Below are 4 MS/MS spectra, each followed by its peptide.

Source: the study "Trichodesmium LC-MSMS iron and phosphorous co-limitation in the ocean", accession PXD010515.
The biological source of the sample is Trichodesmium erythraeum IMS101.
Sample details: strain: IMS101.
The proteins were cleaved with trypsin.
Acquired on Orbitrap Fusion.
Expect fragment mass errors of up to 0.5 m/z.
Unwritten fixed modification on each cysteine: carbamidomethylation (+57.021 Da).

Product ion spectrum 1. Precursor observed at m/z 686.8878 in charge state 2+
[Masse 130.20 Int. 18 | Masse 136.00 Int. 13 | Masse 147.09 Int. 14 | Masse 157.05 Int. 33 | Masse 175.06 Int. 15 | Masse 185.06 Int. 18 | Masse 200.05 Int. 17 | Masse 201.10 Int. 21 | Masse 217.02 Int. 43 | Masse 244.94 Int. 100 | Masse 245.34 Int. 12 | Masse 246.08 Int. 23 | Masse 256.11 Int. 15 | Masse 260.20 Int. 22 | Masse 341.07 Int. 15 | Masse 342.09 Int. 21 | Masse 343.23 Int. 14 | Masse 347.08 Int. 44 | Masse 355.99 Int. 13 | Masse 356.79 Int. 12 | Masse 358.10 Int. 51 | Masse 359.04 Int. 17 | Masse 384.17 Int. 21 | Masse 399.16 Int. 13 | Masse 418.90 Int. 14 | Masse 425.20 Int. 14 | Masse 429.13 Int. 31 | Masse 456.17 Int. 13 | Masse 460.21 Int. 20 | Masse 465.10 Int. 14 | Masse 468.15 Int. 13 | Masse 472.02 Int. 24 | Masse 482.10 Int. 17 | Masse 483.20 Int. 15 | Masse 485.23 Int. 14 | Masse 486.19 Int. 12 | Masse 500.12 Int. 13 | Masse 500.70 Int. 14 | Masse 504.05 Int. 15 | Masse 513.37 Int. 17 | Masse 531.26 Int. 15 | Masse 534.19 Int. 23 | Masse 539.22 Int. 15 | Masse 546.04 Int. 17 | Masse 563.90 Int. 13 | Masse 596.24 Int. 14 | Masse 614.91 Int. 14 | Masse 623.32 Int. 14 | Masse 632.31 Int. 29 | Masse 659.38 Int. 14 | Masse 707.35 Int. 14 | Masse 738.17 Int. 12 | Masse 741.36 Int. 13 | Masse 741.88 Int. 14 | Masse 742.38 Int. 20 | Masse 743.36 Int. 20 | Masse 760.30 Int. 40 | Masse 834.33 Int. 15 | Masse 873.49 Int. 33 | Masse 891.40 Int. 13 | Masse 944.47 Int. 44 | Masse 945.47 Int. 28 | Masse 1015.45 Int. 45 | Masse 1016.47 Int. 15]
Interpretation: DELAALQTALSLK
Confidence: near certain
Mods: none
Molecular formula: C60H105N15O21
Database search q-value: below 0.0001
Source protein: Cofactor assembly of complex C subunit B (Tery_3914, Q10XS8)
Precursor neutral mass: 1371.761 Da
Fragment ions:
[Masse 130.20 Int. 18 [?] | Masse 136.00 Int. 13 [?] | Masse 147.09 Int. 14 [y1] | Masse 157.05 Int. 33 [?] | Masse 175.06 Int. 15 [?] | Masse 185.06 Int. 18 [?] | Masse 200.05 Int. 17 [?] | Masse 201.10 Int. 21 [?] | Masse 217.02 Int. 43 [a2] | Masse 244.94 Int. 100 [b2] | Masse 245.34 Int. 12 [?] | Masse 246.08 Int. 23 [?] | Masse 256.11 Int. 15 [?] | Masse 260.20 Int. 22 [y2] | Masse 341.07 Int. 15 [?] | Masse 342.09 Int. 21 [?] | Masse 343.23 Int. 14 [?] | Masse 347.08 Int. 44 [y3] | Masse 355.99 Int. 13 [?] | Masse 356.79 Int. 12 [?] | Masse 358.10 Int. 51 [b3] | Masse 359.04 Int. 17 [b3 isotope] | Masse 384.17 Int. 21 [?] | Masse 399.16 Int. 13 [?] | Masse 418.90 Int. 14 [?] | Masse 425.20 Int. 14 [?] | Masse 429.13 Int. 31 [b4] | Masse 456.17 Int. 13 [?] | Masse 460.21 Int. 20 [y4] | Masse 465.10 Int. 14 [?] | Masse 468.15 Int. 13 [?] | Masse 472.02 Int. 24 [?] | Masse 482.10 Int. 17 [b5-H2O] | Masse 483.20 Int. 15 [?] | Masse 485.23 Int. 14 [?] | Masse 486.19 Int. 12 [?] | Masse 500.12 Int. 13 [b5] | Masse 500.70 Int. 14 [?] | Masse 504.05 Int. 15 [?] | Masse 513.37 Int. 17 [?] | Masse 531.26 Int. 15 [y5] | Masse 534.19 Int. 23 [?] | Masse 539.22 Int. 15 [?] | Masse 546.04 Int. 17 [?] | Masse 563.90 Int. 13 [?] | Masse 596.24 Int. 14 [?] | Masse 614.91 Int. 14 [?] | Masse 623.32 Int. 14 [?] | Masse 632.31 Int. 29 [y6] | Masse 659.38 Int. 14 [?] | Masse 707.35 Int. 14 [?] | Masse 738.17 Int. 12 [?] | Masse 741.36 Int. 13 [b7] | Masse 741.88 Int. 14 [?] | Masse 742.38 Int. 20 [y7-H2O] | Masse 743.36 Int. 20 [?] | Masse 760.30 Int. 40 [y7] | Masse 834.33 Int. 15 [?] | Masse 873.49 Int. 33 [y8] | Masse 891.40 Int. 13 [?] | Masse 944.47 Int. 44 [y9] | Masse 945.47 Int. 28 [y9 isotope] | Masse 1015.45 Int. 45 [y10] | Masse 1016.47 Int. 15 [y10 isotope]]

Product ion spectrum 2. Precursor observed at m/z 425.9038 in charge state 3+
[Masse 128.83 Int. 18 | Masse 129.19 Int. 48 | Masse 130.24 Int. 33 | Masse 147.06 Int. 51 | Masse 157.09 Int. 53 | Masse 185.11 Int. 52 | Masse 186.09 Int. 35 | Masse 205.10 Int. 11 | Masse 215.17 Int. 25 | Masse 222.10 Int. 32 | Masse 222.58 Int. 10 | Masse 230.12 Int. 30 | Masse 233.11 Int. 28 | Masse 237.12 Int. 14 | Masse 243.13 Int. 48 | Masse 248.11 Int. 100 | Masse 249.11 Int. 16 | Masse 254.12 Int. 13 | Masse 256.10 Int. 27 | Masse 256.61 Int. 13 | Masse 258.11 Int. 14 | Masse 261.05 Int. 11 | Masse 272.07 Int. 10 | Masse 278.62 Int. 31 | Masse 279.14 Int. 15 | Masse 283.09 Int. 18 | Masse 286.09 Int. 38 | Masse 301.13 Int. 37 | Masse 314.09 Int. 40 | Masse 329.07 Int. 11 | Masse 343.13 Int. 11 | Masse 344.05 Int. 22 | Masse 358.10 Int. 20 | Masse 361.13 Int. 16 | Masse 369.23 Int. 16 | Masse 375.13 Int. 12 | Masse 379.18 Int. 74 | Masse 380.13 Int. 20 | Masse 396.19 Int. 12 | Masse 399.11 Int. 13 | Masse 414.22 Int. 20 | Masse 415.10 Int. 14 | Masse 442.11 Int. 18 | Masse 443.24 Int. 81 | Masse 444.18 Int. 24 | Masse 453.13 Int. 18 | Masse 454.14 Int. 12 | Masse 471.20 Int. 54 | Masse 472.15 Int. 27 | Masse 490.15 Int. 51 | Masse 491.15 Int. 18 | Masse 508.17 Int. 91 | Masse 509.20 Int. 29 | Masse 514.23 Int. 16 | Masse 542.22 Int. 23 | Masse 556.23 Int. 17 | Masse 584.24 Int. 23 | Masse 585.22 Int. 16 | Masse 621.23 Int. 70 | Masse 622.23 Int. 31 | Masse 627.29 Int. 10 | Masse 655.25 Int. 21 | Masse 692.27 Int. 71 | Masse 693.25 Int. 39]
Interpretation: GKDGILALEMTK
Confidence: near certain
Mods: none
Molecular formula: C55H98N14O18S
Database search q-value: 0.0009
Source protein: 5-methyltetrahydropteroyltriglutamate--homocysteine methyltransferase (metE, Q117R7)
Precursor neutral mass: 1274.690 Da
Fragment ions:
[Masse 128.83 Int. 18 [?] | Masse 129.19 Int. 48 [?] | Masse 130.24 Int. 33 [?] | Masse 147.06 Int. 51 [y1] | Masse 157.09 Int. 53 [?] | Masse 185.11 Int. 52 [?] | Masse 186.09 Int. 35 [?] | Masse 205.10 Int. 11 [?] | Masse 215.17 Int. 25 [?] | Masse 222.10 Int. 32 [?] | Masse 222.58 Int. 10 [?] | Masse 230.12 Int. 30 [?] | Masse 233.11 Int. 28 [?] | Masse 237.12 Int. 14 [?] | Masse 243.13 Int. 48 [?] | Masse 248.11 Int. 100 [y2] | Masse 249.11 Int. 16 [?] | Masse 254.12 Int. 13 [?] | Masse 256.10 Int. 27 [?] | Masse 256.61 Int. 13 [?] | Masse 258.11 Int. 14 [?] | Masse 261.05 Int. 11 [?] | Masse 272.07 Int. 10 [?] | Masse 278.62 Int. 31 [?] | Masse 279.14 Int. 15 [?] | Masse 283.09 Int. 18 [b3-H2O] | Masse 286.09 Int. 38 [?] | Masse 301.13 Int. 37 [b3] | Masse 314.09 Int. 40 [?] | Masse 329.07 Int. 11 [?] | Masse 343.13 Int. 11 [?] | Masse 344.05 Int. 22 [?] | Masse 358.10 Int. 20 [b4] | Masse 361.13 Int. 16 [y3-H2O] | Masse 369.23 Int. 16 [?] | Masse 375.13 Int. 12 [?] | Masse 379.18 Int. 74 [y3] | Masse 380.13 Int. 20 [y3 isotope] | Masse 396.19 Int. 12 [?] | Masse 399.11 Int. 13 [?] | Masse 414.22 Int. 20 [?] | Masse 415.10 Int. 14 [?] | Masse 442.11 Int. 18 [?] | Masse 443.24 Int. 81 [?] | Masse 444.18 Int. 24 [?] | Masse 453.13 Int. 18 [?] | Masse 454.14 Int. 12 [?] | Masse 471.20 Int. 54 [b5] | Masse 472.15 Int. 27 [?] | Masse 490.15 Int. 51 [?] | Masse 491.15 Int. 18 [?] | Masse 508.17 Int. 91 [y4] | Masse 509.20 Int. 29 [y4 isotope] | Masse 514.23 Int. 16 [?] | Masse 542.22 Int. 23 [?] | Masse 556.23 Int. 17 [?] | Masse 584.24 Int. 23 [b6] | Masse 585.22 Int. 16 [?] | Masse 621.23 Int. 70 [y5] | Masse 622.23 Int. 31 [y5 isotope] | Masse 627.29 Int. 10 [?] | Masse 655.25 Int. 21 [b7] | Masse 692.27 Int. 71 [y6] | Masse 693.25 Int. 39 [y6 isotope]]

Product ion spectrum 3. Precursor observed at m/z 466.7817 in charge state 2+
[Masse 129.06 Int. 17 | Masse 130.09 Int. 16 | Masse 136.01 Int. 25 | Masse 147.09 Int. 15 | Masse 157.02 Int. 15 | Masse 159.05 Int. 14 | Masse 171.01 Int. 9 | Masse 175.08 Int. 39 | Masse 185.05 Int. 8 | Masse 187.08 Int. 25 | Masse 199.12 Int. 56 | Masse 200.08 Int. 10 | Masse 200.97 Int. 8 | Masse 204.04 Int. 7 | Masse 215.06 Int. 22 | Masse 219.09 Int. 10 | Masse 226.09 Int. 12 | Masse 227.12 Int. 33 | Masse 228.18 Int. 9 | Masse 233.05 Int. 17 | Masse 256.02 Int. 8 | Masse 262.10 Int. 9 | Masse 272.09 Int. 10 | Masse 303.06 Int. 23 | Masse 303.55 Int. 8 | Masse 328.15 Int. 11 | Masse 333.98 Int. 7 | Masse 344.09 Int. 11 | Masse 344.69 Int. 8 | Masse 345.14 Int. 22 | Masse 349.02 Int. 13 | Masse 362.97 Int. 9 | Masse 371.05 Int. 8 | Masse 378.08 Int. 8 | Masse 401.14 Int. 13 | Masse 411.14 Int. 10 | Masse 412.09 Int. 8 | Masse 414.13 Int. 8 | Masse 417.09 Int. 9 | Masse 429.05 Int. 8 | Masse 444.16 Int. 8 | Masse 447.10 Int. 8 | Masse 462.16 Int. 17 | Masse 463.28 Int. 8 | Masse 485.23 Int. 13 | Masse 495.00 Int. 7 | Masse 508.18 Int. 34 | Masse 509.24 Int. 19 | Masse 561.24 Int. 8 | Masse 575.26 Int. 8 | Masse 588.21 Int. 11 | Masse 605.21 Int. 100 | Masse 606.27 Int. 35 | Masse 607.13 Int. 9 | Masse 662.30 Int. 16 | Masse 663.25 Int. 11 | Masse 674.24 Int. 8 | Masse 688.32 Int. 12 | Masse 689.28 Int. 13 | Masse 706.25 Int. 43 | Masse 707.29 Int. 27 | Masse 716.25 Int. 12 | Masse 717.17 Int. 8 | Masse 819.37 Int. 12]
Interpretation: LLTPYGLR
Confidence: near certain
Mods: none
Molecular formula: C44H73N11O11
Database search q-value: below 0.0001
Source protein: Glycogen debranching enzyme, putative (Tery_2589, Q111N8)
Precursor neutral mass: 931.549 Da
Fragment ions:
[Masse 129.06 Int. 17 [?] | Masse 130.09 Int. 16 [?] | Masse 136.01 Int. 25 [imm(Y)] | Masse 147.09 Int. 15 [?] | Masse 157.02 Int. 15 [y1-H2O] | Masse 159.05 Int. 14 [?] | Masse 171.01 Int. 9 [?] | Masse 175.08 Int. 39 [y1] | Masse 185.05 Int. 8 [?] | Masse 187.08 Int. 25 [?] | Masse 199.12 Int. 56 [a2] | Masse 200.08 Int. 10 [?] | Masse 200.97 Int. 8 [?] | Masse 204.04 Int. 7 [?] | Masse 215.06 Int. 22 [?] | Masse 219.09 Int. 10 [?] | Masse 226.09 Int. 12 [?] | Masse 227.12 Int. 33 [b2] | Masse 228.18 Int. 9 [?] | Masse 233.05 Int. 17 [?] | Masse 256.02 Int. 8 [?] | Masse 262.10 Int. 9 [?] | Masse 272.09 Int. 10 [?] | Masse 303.06 Int. 23 [y5++] | Masse 303.55 Int. 8 [?] | Masse 328.15 Int. 11 [b3] | Masse 333.98 Int. 7 [?] | Masse 344.09 Int. 11 [?] | Masse 344.69 Int. 8 [y6-H2O++] | Masse 345.14 Int. 22 [y3] | Masse 349.02 Int. 13 [?] | Masse 362.97 Int. 9 [?] | Masse 371.05 Int. 8 [?] | Masse 378.08 Int. 8 [?] | Masse 401.14 Int. 13 [?] | Masse 411.14 Int. 10 [?] | Masse 412.09 Int. 8 [?] | Masse 414.13 Int. 8 [?] | Masse 417.09 Int. 9 [?] | Masse 429.05 Int. 8 [?] | Masse 444.16 Int. 8 [?] | Masse 447.10 Int. 8 [?] | Masse 462.16 Int. 17 [?] | Masse 463.28 Int. 8 [?] | Masse 485.23 Int. 13 [?] | Masse 495.00 Int. 7 [?] | Masse 508.18 Int. 34 [y4] | Masse 509.24 Int. 19 [?] | Masse 561.24 Int. 8 [?] | Masse 575.26 Int. 8 [?] | Masse 588.21 Int. 11 [b5] | Masse 605.21 Int. 100 [y5] | Masse 606.27 Int. 35 [y5 isotope] | Masse 607.13 Int. 9 [?] | Masse 662.30 Int. 16 [?] | Masse 663.25 Int. 11 [?] | Masse 674.24 Int. 8 [?] | Masse 688.32 Int. 12 [y6-H2O] | Masse 689.28 Int. 13 [y6-NH3] | Masse 706.25 Int. 43 [y6] | Masse 707.29 Int. 27 [?] | Masse 716.25 Int. 12 [?] | Masse 717.17 Int. 8 [?] | Masse 819.37 Int. 12 [y7]]

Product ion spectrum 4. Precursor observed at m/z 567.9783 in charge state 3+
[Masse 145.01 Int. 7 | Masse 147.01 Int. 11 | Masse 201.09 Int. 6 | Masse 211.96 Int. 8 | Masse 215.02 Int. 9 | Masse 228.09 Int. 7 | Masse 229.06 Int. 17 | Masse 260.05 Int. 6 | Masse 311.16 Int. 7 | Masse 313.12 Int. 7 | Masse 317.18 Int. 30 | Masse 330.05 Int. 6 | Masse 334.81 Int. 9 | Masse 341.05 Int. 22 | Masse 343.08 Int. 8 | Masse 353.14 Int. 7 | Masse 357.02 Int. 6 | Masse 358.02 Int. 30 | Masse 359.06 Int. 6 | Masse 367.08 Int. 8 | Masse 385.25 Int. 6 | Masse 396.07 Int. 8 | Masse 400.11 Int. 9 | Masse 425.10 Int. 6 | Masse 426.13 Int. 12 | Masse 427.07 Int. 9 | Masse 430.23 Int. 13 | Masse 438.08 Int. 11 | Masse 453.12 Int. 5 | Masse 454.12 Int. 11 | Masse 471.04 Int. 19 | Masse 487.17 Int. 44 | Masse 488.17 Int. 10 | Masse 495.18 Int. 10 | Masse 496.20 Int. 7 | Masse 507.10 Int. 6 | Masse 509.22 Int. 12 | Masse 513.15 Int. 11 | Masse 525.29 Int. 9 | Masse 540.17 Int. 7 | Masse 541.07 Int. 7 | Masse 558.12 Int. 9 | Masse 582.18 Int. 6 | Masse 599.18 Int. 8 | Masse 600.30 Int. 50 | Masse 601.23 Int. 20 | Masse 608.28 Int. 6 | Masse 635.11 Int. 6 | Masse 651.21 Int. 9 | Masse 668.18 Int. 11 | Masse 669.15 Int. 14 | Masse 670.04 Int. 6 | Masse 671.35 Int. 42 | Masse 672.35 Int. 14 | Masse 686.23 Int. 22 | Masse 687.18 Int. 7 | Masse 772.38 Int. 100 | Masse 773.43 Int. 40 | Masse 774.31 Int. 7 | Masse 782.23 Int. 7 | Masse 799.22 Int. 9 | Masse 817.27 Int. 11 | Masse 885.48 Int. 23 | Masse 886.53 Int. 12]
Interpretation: NNEIQSMITALGLGIK
Confidence: near certain
Mods: none
Molecular formula: C73H128N20O24S
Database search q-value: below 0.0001
Source protein: DNA topoisomerase (ATP-hydrolyzing) (Tery_3961, Q10XN8)
Precursor neutral mass: 1700.913 Da
Fragment ions:
[Masse 145.01 Int. 7 [?] | Masse 147.01 Int. 11 [y1] | Masse 201.09 Int. 6 [a2] | Masse 211.96 Int. 8 [b2-NH3] | Masse 215.02 Int. 9 [?] | Masse 228.09 Int. 7 [?] | Masse 229.06 Int. 17 [b2] | Masse 260.05 Int. 6 [y2] | Masse 311.16 Int. 7 [?] | Masse 313.12 Int. 7 [?] | Masse 317.18 Int. 30 [y3] | Masse 330.05 Int. 6 [a3] | Masse 334.81 Int. 9 [?] | Masse 341.05 Int. 22 [b3-NH3] | Masse 343.08 Int. 8 [?] | Masse 353.14 Int. 7 [?] | Masse 357.02 Int. 6 [?] | Masse 358.02 Int. 30 [b3] | Masse 359.06 Int. 6 [b3 isotope] | Masse 367.08 Int. 8 [?] | Masse 385.25 Int. 6 [?] | Masse 396.07 Int. 8 [?] | Masse 400.11 Int. 9 [?] | Masse 425.10 Int. 6 [?] | Masse 426.13 Int. 12 [?] | Masse 427.07 Int. 9 [?] | Masse 430.23 Int. 13 [y4] | Masse 438.08 Int. 11 [?] | Masse 453.12 Int. 5 [b4-H2O] | Masse 454.12 Int. 11 [b4-NH3] | Masse 471.04 Int. 19 [b4] | Masse 487.17 Int. 44 [y5] | Masse 488.17 Int. 10 [y5 isotope] | Masse 495.18 Int. 10 [?] | Masse 496.20 Int. 7 [?] | Masse 507.10 Int. 6 [b9-H2O++] | Masse 509.22 Int. 12 [y10++] | Masse 513.15 Int. 11 [?] | Masse 525.29 Int. 9 [?] | Masse 540.17 Int. 7 [?] | Masse 541.07 Int. 7 [?] | Masse 558.12 Int. 9 [?] | Masse 582.18 Int. 6 [b5-NH3] | Masse 599.18 Int. 8 [b5] | Masse 600.30 Int. 50 [y6] | Masse 601.23 Int. 20 [y6 isotope] | Masse 608.28 Int. 6 [?] | Masse 635.11 Int. 6 [?] | Masse 651.21 Int. 9 [?] | Masse 668.18 Int. 11 [b6-H2O] | Masse 669.15 Int. 14 [b6-NH3] | Masse 670.04 Int. 6 [b6-NH3 isotope] | Masse 671.35 Int. 42 [y7] | Masse 672.35 Int. 14 [y7 isotope] | Masse 686.23 Int. 22 [b6] | Masse 687.18 Int. 7 [b6 isotope] | Masse 772.38 Int. 100 [y8] | Masse 773.43 Int. 40 [y8 isotope] | Masse 774.31 Int. 7 [?] | Masse 782.23 Int. 7 [?] | Masse 799.22 Int. 9 [b7-H2O] | Masse 817.27 Int. 11 [b7] | Masse 885.48 Int. 23 [y9] | Masse 886.53 Int. 12 [y9 isotope]]